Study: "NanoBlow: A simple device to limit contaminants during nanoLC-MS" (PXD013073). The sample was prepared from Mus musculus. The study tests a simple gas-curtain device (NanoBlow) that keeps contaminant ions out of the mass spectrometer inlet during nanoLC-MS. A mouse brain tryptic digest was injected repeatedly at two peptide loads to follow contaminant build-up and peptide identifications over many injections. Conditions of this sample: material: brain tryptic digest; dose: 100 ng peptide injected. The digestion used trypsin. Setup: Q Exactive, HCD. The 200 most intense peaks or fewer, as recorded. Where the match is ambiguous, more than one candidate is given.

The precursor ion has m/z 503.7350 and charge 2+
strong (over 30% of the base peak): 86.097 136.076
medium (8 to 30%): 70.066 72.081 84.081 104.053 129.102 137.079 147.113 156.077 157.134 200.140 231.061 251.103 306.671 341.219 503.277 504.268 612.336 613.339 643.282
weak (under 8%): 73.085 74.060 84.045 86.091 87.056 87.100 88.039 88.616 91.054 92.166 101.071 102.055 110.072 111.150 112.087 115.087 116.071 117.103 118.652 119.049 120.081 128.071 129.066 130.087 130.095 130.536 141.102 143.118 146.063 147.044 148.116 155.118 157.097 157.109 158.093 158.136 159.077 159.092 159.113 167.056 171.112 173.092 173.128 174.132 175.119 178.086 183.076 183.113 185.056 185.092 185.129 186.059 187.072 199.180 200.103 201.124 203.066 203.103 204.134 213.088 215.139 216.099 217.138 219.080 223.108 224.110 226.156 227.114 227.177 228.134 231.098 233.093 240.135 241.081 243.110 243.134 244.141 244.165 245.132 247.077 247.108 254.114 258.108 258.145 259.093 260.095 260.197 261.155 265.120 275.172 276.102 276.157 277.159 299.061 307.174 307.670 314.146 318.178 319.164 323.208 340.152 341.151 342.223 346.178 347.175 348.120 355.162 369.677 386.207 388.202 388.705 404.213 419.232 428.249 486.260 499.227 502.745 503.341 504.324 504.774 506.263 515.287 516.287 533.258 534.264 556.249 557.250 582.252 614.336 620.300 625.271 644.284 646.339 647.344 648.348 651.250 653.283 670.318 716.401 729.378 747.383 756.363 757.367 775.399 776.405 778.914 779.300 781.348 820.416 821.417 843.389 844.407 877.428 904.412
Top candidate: YSLSGGGASAH
Reliability: fairly confident
PTMs: none | Chemical formula: C42H63N13O16 | Bond coverage: 8 of 10 | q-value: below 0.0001 | Source protein: Serine/threonine-protein kinase 24 (Stk24, Q99KH8) | Location: 421-431 | Protein's organism: Mus musculus | Observed mass: 1005.455 Da | Order taken from the database: G6-A8
Fragment ions: 156.077 is y1, 227.114 is y2, 314.146 is y3, 499.227 is y6, 556.249 is y7, 643.282 is y8, 756.363 is y9, 843.389 is y10, 251.103 is b2, 625.271 is y8-H2O, 369.677 is y9-H2O^2, 233.093 is b2-H2O, 346.178 is b3-H2O, 223.108 is a2, 216.099 is int GAS, 240.135 is int LSG-H2O, 243.110 is int GGGA, 258.145 is int LSG, 86.097 is Imm-L/I, 110.072 is Imm-H, 136.076 is Imm-Y, 87.100 is Imm-L/I iso1, 137.079 is Imm-Y iso1, 224.110 is a2 iso1, 557.250 is y7 iso1, 644.284 is y8 iso1
Likely co-fragmented peptide: DDYPSSPPK (2+), giving 147.113 is y1, 231.061 is b2, 244.165 is y2, 341.219 is y3, 428.249 is y4, 612.336 is y6, 775.399 is y7